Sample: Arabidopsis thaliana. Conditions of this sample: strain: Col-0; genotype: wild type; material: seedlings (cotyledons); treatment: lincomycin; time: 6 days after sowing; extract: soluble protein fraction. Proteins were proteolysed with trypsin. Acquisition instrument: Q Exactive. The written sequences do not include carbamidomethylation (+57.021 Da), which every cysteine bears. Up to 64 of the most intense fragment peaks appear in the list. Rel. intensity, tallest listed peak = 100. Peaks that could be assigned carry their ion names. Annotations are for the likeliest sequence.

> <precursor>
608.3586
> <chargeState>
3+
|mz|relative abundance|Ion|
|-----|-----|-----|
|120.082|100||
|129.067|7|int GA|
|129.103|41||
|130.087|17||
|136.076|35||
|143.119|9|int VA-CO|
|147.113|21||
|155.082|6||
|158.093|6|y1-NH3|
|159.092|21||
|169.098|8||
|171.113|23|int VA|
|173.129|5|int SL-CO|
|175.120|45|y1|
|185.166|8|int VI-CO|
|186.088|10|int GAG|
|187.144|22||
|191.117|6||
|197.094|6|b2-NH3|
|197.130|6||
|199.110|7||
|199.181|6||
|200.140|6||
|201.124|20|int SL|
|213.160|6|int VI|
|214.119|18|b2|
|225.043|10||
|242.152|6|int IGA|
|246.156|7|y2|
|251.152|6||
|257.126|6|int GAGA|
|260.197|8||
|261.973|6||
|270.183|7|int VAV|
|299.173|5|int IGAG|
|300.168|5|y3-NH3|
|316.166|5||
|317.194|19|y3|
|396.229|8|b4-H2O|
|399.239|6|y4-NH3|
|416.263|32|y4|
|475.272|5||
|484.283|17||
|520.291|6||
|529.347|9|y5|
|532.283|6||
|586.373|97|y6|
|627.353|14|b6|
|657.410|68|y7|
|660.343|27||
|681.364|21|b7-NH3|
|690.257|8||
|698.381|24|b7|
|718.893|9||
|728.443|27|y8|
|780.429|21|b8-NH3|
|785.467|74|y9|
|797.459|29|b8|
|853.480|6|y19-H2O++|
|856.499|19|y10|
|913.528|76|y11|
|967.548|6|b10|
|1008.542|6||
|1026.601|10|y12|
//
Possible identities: {"VNSLNVAVIGAGAAGLVAAR": "99%"}
Mods: none
Calculated mass: 1822.0425 Da
Precursor mass error: +6.3 ppm
Backbone bonds with an ion: 15 of 19
Protein match: Flavin-containing monooxygenase FMO GS-OX5 (FMOGS-OX5, A8MRX0)
Location: 8-27
Species: Arabidopsis thaliana
Measured neutral mass: 1822.054 Da